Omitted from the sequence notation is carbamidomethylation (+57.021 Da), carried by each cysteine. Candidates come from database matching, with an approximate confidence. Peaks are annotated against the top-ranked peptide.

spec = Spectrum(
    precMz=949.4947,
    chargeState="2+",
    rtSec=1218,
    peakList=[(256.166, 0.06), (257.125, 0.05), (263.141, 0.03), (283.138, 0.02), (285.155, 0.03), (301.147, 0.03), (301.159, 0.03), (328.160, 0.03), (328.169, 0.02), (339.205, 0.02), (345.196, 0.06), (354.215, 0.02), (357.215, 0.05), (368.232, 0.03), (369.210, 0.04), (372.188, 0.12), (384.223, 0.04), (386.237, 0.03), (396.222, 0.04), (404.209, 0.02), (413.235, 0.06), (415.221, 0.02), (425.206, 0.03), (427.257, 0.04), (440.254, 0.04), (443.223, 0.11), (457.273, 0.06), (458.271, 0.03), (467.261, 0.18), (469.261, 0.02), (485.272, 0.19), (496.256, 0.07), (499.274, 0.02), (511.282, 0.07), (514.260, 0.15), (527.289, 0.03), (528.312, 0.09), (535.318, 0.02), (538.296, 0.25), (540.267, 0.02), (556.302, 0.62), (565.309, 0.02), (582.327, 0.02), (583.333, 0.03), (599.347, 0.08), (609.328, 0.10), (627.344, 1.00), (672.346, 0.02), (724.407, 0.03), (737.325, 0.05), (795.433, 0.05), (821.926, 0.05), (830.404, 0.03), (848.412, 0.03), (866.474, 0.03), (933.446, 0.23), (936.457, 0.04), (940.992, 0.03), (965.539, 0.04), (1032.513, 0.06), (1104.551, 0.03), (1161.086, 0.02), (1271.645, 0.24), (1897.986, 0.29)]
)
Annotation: 256.17 (b3) | 301.15 (internal-ATGA) | 328.17 (internal-PVM) | 339.21 (b4-H2O) | 357.22 (b4) | 396.22 (b5-H2O) | 404.21 (y4) | 457.27 (a6) | 467.26 (b6-H2O) | 485.27 (b6) | 528.31 (a7) | 538.30 (b7-H2O) | 556.30 (b7) | 599.35 (a8) | 609.33 (b8-H2O) | 627.34 (b8) | 724.41 (b9) | 737.33 (y7) | 795.43 (b10) | 821.93 (y18++) | 866.47 (b11) | 933.45 (y9) | 940.99 (p-NH3++) | 965.54 (b12) | 1032.51 (y10) | 1271.65 (y13) | 1897.99 (p)
Candidate: ALATGAAAPAAVPVMAMAADK
Assignment confidence: very high
Chemical formula: C82H140N22O25S2; Precursor error: -2.8 ppm; Intensity explained: 72%; Cleavages seen: 11 of 20; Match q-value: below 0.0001; Source protein: Alpha-2-macroglobulin domain protein (Amuc_1565, B2ULJ9); Residues: 1272-1292; Species: Akkermansia muciniphila; Order taken from the database: A1-A3, G5-A6, P13-V14, M15-M17, A18-K21

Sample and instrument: This sample is of Akkermansia muciniphila ATCC BAA-835 origin. The sample: strain: ATCC BAA-835; treatment: monoculture; medium: BHI base medium; material: cell pellet; time: 24 h. Peptides were generated by digestion with trypsin. The measurements were made on timsTOF Pro.